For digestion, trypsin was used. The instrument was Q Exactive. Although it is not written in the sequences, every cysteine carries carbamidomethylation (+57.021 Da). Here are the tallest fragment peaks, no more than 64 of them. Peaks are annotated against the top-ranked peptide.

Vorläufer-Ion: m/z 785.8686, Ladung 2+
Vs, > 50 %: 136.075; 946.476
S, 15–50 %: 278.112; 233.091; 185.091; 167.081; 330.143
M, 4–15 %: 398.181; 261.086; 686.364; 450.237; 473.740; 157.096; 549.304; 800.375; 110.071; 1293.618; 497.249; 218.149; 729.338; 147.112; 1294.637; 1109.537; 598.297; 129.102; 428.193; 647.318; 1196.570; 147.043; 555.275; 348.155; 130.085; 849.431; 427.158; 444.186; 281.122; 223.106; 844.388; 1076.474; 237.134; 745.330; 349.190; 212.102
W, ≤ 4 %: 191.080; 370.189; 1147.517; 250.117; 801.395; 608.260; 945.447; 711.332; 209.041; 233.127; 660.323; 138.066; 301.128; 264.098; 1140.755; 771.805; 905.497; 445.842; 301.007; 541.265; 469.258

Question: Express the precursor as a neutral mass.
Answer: Mass (neutral) 1569.723 Da, computed as (m/z − 1.00728) × 2.

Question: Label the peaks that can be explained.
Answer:
ion	m/z
y1	147.112
y2	218.149
y3	349.190
y4	450.237
y5	549.304
y6	686.364
y7	849.431
y8	946.476
y8^2	473.740
y9	1109.537
y9^2	555.275
y10	1196.570
y11	1293.618
y11^2	647.318
b2	278.112
y1-H2O	129.102
y1-NH3	130.085
b2-NH3	261.086
b4-H2O	444.186
a2	250.117
int(PS-CO)	157.096
int(PS-H2O)	167.081
int(PS)	185.091
int(NP)	212.102
int(HV)	237.134
int(YH)	301.128
int(PSY-H2O)	330.143
int(PSY)	348.155
int(PYH)	398.181
int(PYHV)	497.249
int(PYHVT)	598.297
int(PYHVTM)	729.338
int(PSYPYH)	745.330
immonium H	110.071
immonium Y	136.075

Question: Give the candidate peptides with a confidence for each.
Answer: YNPSYPYHVTMAK (prob. 0.99)

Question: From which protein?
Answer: Putative Nitrite oxidoreductase, alpha subunit (NITMOv2_4033, A0A0K2GIJ5), residues 1003 to 1015 (shared; other genes: 2).

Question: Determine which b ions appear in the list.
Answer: b2.

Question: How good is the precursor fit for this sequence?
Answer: Calculated m/z: 785.8716; error: -3.8 ppm.

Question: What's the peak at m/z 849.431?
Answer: It is y7 at m/z 849.431: the last 7 residues (YHVTMAK), charge 1+.